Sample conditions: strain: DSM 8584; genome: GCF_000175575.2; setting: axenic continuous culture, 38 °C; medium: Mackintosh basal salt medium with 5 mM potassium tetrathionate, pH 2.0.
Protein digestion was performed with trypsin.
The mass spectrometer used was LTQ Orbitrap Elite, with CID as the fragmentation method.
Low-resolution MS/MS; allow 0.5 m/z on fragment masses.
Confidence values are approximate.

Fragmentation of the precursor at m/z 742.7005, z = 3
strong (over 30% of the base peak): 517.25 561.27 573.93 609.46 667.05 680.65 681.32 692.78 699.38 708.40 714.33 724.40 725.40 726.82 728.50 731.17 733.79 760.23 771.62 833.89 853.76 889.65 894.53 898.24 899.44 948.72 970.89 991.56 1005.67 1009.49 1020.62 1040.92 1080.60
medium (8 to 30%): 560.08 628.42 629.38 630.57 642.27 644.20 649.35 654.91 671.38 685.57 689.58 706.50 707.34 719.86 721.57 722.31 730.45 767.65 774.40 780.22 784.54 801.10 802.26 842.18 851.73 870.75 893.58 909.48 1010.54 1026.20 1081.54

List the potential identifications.
VAREEGFDEIADWFETLAK (confidence 0.99)

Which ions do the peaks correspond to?
b9²⁺ at 517.25, y5 at 561.27, b10²⁺ at 573.93, b11²⁺ at 609.46, b6 at 642.27, b12²⁺ at 667.05, y6 at 708.40, b13²⁺ at 760.23, y7 at 894.53, b15²⁺ at 898.24, b16²⁺ at 948.72, y8 at 1009.49, y8 isotope at 1010.54, b18²⁺ at 1040.92, y9 at 1080.60, y9 isotope at 1081.54

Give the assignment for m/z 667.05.
The annotation at m/z 667.05 is b12²⁺, which stands for the first 12 residues (VAREEGFDEIAD), charge 2+.

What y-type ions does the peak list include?
y5, y6, y7, y8 and y9.